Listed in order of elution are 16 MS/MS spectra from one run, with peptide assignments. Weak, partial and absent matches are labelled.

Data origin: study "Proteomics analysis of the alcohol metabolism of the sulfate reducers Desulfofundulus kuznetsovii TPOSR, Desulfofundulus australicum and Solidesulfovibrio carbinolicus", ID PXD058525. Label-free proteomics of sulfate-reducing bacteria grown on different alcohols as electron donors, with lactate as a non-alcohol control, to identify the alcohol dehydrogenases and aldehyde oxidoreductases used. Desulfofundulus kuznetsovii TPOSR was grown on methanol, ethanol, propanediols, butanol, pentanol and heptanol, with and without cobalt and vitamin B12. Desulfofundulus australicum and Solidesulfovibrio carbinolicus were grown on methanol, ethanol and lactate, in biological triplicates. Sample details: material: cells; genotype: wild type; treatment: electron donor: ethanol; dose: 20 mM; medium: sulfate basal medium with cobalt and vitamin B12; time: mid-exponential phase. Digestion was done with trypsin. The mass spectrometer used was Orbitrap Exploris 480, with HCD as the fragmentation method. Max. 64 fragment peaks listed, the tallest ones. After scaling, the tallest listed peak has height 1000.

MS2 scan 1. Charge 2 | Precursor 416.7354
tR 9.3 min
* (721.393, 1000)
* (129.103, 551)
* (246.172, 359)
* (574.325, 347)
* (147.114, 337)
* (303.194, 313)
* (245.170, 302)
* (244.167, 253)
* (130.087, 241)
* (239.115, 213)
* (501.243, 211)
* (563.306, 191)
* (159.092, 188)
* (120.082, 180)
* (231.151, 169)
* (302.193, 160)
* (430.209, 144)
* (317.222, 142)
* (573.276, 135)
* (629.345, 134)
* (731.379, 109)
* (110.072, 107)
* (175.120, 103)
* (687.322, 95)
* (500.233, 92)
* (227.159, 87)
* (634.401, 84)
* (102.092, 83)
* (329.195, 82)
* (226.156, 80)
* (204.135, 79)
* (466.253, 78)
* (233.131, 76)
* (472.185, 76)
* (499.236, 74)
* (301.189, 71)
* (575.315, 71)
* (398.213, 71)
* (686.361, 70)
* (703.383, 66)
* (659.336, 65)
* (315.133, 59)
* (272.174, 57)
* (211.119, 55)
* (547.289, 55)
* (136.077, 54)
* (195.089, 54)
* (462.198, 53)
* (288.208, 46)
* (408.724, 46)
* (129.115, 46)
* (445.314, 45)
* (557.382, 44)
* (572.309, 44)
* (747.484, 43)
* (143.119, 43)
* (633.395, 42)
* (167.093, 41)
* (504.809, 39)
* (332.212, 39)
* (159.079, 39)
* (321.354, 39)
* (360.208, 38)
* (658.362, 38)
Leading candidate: unassigned
Several fragments fit a peptide of similar m/z: RASDAWPHGPR [z=3] - 175.120 -> y(1); 272.174 -> y(2); 329.195 -> y(3); 466.253 -> y(4); 501.243 -> b(5); 563.306 -> y(5); 687.322 -> b(6)

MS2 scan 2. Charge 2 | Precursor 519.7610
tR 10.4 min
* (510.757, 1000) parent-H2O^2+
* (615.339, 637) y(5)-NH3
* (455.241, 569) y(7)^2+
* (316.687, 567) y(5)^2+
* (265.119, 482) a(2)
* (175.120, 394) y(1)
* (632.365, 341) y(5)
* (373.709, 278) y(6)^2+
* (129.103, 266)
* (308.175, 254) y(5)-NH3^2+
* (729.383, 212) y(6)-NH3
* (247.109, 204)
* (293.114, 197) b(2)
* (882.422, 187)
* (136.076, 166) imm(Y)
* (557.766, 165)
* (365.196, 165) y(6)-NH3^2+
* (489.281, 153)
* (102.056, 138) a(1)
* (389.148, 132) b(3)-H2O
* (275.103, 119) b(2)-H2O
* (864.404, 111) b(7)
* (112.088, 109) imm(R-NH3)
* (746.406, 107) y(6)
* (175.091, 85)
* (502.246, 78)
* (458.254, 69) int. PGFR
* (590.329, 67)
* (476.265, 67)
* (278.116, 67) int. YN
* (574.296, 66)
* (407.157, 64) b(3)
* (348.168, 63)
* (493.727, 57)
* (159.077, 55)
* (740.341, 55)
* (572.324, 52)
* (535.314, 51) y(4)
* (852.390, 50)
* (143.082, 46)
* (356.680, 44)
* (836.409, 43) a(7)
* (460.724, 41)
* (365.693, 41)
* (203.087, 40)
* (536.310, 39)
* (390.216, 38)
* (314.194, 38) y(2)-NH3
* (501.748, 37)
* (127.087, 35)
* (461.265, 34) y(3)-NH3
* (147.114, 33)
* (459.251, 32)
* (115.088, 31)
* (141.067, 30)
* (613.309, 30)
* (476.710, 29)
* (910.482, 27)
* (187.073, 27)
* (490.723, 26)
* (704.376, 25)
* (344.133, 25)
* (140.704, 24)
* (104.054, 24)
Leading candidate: EYNPGFRR 0.80; other 0.20

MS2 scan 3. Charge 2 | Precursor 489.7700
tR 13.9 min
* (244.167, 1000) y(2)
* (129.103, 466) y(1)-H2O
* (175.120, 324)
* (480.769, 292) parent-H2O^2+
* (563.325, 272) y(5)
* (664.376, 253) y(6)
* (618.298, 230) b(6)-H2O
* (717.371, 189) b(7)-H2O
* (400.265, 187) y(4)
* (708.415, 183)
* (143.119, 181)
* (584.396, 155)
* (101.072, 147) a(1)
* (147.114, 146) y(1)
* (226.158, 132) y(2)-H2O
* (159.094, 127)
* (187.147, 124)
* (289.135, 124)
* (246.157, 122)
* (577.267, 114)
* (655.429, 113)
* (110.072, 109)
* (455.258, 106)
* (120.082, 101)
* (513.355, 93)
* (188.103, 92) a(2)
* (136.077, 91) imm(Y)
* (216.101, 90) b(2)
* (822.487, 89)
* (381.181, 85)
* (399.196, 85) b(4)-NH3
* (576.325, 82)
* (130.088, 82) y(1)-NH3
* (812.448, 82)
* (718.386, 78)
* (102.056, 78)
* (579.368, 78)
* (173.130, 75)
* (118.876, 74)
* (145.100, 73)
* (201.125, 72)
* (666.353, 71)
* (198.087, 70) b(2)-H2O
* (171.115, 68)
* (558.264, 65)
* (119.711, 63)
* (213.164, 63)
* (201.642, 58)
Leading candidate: QSVTYGVPK 0.90
Theoretical neutral mass: 977.5182 Da | Share of listed intensity explained: 54% | Protein: Elongation factor G (fusA, A0A4P6HLY1) | Order taken from the database: Q1-S2, G6-V7

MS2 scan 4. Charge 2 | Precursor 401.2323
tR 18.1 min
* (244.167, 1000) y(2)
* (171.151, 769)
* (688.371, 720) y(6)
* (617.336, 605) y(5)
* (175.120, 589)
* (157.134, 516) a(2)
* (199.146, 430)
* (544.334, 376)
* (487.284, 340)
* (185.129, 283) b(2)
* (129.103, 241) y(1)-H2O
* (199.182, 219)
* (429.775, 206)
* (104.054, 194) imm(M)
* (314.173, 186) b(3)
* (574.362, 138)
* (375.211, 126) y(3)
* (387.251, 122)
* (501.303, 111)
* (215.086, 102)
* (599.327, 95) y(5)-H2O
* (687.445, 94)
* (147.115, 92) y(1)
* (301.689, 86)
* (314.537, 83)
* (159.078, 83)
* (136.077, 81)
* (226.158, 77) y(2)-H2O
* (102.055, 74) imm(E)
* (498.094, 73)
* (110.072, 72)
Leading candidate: LAELMPK 0.95
Theoretical neutral mass: 800.4466 Da | Share of listed intensity explained: 51% | Protein: histidine kinase (C3Y92_19160, A0A4P6HR74) | Order taken from the database: none

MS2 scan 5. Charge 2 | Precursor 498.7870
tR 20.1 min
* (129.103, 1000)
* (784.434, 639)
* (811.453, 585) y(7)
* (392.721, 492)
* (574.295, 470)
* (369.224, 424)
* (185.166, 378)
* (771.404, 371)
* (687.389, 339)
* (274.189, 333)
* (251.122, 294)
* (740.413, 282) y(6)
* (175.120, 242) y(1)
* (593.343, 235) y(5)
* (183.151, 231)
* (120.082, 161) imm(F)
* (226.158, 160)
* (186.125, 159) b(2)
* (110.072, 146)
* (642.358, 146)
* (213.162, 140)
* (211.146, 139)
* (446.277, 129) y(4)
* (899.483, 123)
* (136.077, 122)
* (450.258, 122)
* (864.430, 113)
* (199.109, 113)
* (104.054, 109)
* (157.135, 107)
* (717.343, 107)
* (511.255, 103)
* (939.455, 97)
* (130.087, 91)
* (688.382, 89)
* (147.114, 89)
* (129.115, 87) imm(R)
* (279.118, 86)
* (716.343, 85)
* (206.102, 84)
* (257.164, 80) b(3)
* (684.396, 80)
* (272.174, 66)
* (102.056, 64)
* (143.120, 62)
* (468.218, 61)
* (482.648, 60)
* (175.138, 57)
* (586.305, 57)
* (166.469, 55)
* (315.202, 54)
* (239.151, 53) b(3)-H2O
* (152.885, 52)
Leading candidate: GKAFFASIR 0.90
Theoretical neutral mass: 995.5553 Da | Share of listed intensity explained: 20% | Protein: L-glutamate gamma-semialdehyde dehydrogenase (C3Y92_01280, A0A4V0YQD7) | Order taken from the database: G1-K2, A6-I8

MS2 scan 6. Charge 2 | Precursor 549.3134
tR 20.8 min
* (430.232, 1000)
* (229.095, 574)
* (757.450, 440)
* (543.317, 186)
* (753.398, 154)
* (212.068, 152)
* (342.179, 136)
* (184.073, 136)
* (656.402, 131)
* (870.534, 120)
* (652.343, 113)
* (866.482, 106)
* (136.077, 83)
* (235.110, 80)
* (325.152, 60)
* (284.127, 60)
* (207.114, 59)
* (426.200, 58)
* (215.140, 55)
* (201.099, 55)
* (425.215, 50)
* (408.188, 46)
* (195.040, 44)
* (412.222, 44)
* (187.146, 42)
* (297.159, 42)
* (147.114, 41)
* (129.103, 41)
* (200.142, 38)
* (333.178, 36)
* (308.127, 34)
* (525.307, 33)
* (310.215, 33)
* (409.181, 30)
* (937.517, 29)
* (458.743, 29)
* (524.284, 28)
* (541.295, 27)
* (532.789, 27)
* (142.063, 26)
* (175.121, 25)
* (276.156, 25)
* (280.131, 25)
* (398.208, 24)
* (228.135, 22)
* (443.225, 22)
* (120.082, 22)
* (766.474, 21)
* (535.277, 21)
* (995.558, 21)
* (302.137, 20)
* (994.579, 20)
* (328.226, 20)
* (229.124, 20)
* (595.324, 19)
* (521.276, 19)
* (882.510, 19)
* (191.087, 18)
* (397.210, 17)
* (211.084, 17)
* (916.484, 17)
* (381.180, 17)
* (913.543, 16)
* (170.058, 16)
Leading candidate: no confident match

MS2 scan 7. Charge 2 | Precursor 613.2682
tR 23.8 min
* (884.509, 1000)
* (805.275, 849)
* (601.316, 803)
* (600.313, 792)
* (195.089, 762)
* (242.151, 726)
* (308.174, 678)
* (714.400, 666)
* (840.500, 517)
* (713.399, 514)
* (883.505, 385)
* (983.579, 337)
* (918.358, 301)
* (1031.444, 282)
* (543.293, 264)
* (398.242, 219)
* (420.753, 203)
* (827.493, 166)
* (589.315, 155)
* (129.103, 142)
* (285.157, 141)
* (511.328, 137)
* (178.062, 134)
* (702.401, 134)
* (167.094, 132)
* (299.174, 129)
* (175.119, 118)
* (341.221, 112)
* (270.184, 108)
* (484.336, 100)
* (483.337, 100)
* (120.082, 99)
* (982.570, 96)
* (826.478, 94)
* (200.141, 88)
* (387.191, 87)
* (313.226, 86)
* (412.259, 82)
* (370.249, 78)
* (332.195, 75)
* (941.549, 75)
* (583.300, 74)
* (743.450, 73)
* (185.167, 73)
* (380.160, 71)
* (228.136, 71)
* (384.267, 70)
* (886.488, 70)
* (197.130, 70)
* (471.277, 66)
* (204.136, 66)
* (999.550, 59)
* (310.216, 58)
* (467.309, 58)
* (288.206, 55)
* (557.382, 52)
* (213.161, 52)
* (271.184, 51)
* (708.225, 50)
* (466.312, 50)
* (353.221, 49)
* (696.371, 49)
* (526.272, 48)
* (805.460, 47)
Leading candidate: unknown
Several fragments fit a peptide of similar m/z: GAIVGIIGPNGAGK [z=2] - 204.136 -> y(2); 242.151 -> b(3); 332.195 -> y(4); 341.221 -> b(4); 398.242 -> b(5); 600.313 -> y(7); 713.399 -> y(8); 826.478 -> y(9); 883.505 -> y(10); 982.570 -> y(11)

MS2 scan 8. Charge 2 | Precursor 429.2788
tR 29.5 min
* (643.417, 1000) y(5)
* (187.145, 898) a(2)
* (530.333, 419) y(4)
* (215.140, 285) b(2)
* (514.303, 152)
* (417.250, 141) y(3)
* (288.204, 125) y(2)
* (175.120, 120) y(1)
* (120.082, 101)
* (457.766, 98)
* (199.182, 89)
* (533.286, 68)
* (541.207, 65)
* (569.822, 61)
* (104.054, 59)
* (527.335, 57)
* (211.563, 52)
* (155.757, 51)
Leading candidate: TLLLELR 0.95
Theoretical neutral mass: 856.5382 Da | Share of listed intensity explained: 78% | Protein: Sigma-54-dependent Fis family transcriptional regulator (C3Y92_04970, A0A4P6HHX0) | Order taken from the database: T1-L2

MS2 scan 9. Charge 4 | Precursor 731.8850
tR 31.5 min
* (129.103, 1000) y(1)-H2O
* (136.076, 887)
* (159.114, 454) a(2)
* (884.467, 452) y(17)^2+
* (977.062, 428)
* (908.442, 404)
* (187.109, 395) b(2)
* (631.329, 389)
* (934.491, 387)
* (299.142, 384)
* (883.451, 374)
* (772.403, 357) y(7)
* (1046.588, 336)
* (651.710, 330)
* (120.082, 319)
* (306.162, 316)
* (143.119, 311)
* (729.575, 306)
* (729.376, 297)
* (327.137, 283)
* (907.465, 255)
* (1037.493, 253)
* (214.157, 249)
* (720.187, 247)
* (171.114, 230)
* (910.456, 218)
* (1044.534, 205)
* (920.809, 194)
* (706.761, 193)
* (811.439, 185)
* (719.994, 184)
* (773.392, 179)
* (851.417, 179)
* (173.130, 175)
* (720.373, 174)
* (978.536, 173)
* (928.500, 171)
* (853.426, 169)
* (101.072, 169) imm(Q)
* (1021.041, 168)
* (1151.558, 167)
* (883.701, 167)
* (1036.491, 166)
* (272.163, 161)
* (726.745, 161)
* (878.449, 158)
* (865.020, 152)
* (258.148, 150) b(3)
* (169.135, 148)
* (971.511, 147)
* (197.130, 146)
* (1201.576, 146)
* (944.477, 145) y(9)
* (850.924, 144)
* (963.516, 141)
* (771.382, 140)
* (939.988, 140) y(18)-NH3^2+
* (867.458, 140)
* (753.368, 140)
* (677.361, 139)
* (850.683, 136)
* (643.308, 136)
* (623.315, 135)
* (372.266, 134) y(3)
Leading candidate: SVASGIAALTTGQPVLGQEEAATPGMDPKK 0.60; other 0.40

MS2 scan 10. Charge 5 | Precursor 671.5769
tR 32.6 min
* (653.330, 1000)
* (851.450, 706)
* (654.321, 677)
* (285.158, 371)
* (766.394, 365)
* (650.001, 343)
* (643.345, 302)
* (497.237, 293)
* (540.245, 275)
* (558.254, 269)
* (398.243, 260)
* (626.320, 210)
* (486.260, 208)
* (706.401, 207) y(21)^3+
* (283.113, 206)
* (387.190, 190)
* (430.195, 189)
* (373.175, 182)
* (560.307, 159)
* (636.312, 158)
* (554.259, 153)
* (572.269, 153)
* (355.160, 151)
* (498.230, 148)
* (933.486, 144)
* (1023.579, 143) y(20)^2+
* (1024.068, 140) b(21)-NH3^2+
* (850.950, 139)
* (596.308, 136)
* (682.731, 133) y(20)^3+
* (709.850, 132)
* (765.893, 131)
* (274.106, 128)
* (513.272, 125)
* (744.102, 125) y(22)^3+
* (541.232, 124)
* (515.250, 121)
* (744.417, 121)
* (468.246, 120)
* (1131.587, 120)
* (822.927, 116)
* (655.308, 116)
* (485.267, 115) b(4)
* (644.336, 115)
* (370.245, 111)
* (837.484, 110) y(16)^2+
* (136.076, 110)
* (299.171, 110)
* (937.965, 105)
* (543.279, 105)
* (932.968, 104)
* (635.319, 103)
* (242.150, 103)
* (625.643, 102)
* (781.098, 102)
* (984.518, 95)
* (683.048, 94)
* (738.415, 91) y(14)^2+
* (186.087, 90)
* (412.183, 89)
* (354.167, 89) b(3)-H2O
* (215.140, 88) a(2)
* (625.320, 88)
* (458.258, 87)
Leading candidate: EIELPAGVSVELASDAVVVKGPKGQLSTPTHPK 0.55; other 0.45

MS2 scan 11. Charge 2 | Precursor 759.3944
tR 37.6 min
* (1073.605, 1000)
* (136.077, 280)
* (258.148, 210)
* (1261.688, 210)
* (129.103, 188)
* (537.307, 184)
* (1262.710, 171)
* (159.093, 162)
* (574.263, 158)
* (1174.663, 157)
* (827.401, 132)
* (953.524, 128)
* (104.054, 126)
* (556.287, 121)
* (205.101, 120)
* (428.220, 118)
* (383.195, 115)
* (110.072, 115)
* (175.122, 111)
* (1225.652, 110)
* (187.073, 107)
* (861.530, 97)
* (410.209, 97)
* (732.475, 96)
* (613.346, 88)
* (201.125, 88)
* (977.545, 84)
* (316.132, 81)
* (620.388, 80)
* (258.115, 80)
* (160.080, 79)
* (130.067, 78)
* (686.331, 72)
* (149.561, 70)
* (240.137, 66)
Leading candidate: unidentified

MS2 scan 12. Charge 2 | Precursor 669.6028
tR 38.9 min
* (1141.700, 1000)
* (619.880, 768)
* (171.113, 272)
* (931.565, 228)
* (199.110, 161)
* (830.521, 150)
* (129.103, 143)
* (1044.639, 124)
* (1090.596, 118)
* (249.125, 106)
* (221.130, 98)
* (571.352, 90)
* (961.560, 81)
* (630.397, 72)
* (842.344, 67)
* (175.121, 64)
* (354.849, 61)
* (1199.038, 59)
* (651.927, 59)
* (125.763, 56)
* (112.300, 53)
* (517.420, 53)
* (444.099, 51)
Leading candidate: unassigned

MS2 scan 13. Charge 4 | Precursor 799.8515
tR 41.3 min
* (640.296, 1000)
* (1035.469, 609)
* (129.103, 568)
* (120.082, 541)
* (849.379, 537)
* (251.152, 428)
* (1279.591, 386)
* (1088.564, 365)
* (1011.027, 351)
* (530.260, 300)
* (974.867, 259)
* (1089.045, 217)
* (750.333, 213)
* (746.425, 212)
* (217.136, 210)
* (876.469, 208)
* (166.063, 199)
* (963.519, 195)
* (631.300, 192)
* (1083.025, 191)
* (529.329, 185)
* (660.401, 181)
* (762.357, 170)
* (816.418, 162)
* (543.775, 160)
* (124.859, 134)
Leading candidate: none found

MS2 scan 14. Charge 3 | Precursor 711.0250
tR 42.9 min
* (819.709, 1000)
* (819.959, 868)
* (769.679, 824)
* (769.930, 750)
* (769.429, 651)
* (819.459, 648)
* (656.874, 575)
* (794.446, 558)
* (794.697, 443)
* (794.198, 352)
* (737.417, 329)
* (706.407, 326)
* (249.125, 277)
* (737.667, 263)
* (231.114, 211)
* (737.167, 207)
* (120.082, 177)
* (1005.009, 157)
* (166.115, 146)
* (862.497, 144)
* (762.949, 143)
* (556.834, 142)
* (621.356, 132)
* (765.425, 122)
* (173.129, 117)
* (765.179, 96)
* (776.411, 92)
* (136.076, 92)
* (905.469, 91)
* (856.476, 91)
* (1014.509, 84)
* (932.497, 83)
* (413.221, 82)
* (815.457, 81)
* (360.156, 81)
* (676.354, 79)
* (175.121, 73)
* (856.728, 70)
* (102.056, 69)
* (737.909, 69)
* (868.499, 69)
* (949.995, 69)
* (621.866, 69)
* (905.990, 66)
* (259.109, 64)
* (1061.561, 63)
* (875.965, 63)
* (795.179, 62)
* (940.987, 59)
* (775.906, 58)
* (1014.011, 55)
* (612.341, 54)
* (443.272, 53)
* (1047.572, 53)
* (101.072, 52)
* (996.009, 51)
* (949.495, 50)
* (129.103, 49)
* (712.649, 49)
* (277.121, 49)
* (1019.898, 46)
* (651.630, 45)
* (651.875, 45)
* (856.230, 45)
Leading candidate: unidentified

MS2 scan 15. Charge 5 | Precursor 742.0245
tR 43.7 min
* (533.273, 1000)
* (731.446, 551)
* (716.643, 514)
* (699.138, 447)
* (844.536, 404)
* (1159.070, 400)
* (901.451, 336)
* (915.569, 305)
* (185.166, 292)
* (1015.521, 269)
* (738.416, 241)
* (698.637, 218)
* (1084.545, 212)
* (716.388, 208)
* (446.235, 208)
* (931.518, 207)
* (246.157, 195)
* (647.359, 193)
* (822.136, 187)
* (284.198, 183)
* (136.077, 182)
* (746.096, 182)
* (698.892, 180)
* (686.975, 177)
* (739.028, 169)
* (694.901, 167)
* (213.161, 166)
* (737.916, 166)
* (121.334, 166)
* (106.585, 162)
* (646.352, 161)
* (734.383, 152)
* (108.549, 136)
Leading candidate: no peptide assigned

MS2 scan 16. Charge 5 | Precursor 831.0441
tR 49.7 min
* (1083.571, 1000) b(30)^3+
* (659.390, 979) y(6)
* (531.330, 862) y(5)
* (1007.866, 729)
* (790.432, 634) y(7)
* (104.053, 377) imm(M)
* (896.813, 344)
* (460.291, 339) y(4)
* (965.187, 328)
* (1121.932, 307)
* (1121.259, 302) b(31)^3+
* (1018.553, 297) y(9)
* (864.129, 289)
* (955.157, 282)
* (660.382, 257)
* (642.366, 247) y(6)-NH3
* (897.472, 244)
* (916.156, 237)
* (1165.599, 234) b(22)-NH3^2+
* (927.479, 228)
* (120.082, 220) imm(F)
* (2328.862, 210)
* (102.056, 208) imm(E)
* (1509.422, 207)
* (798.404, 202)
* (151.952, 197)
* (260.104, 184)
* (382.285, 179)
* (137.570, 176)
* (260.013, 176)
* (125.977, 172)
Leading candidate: GTLVAGVKDSQRPFGFVDEKTNQIVGFEIDLMQALATR 0.60; other 0.40